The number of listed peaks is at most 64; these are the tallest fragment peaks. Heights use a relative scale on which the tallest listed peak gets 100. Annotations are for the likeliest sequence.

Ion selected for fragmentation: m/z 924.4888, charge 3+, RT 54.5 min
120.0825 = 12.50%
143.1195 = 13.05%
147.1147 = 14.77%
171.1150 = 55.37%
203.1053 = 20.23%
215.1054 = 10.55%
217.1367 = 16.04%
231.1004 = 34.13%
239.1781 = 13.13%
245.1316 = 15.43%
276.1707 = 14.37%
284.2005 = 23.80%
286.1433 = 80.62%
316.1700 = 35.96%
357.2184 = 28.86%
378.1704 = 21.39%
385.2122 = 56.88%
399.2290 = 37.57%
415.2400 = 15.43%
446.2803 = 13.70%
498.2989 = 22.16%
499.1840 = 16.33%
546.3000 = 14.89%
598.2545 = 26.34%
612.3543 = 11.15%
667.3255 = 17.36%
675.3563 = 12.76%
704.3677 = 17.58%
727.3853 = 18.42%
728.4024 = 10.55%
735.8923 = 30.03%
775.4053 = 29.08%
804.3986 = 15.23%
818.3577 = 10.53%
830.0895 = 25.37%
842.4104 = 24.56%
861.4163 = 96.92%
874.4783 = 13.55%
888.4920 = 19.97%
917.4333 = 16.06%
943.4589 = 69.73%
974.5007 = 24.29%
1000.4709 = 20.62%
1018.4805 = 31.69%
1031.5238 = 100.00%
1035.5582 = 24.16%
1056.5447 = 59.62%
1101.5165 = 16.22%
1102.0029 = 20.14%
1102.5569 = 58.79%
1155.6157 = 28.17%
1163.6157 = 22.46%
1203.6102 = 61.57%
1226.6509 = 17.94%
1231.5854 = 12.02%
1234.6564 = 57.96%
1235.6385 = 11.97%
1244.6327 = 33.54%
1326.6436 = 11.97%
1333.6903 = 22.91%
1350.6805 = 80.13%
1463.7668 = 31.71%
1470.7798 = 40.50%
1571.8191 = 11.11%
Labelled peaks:
imm(F) 120.0825
a2 143.1195
y1 147.1147
b2 171.1150
b3 284.2005
int(PFA) 316.1700
int(PFAV) 415.2400
y5 612.3543
y6 727.3853
y13++ 735.8923
y24+++ 830.0895
y7 842.4104
y8 943.4589
y9 1056.5447
y10 1155.6157
y11 1226.6509
y24++ 1244.6327
y13 1470.7798
y14 1571.8191
Candidate sequences:
- VAIPTTSGTGSEVTPFAVITDDQTHVK (fairly confident, 90%)
Monoisotopic mass: 2770.4025 Da
Precursor error: +15.2 ppm
Share of listed intensity explained: 29%
Cleavages seen: 12 of 26
Neutral mass: 2770.445 Da
Residues whose order the peaks leave open: V1-A2, P4-V13, P15-F16, Q23-V26

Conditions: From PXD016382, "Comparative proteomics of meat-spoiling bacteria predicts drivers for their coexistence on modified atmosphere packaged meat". Recorded for this sample: material: bacterial cells; medium: meat simulation medium; time: exponential growth phase. Digestion enzyme: trypsin. Tandem mass spectra were obtained on Q Exactive HF-X by means of HCD fragmentation.